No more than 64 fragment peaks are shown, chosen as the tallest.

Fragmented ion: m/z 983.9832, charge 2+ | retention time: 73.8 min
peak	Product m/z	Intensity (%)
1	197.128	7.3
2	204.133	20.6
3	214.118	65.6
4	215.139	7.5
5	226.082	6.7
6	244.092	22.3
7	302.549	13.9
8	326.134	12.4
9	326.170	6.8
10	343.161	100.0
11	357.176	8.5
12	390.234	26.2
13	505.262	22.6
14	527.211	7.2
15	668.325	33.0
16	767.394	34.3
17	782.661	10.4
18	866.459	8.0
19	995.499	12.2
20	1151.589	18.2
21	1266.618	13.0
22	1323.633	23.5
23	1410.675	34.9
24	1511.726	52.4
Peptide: VNEITSGN[Deamidated]GVEVVYDSVGK [0.99]
PTMs: deamidation on N8
Ion assignments: {"int(IT-H2O)": 197.13, "y2": 204.13, "b2": 214.12, "int(IT)": 215.14, "int(NE-H2O)": 226.08, "int(NE)": 244.09, "b3-NH3": 326.13, "b3": 343.16, "int(NEI)": 357.18, "y4": 390.23, "y5": 505.26, "y6": 668.33, "y7": 767.39, "y8": 866.46, "y9": 995.50, "y11": 1151.59, "y12": 1266.62, "y13": 1323.63, "y14": 1410.68, "y15": 1511.73}

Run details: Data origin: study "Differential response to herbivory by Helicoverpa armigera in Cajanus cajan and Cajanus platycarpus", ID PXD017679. The specimen is from Cajanus cajan. The sample: material: leaf. The digest was prepared with trypsin. Instrument = Q Exactive HF.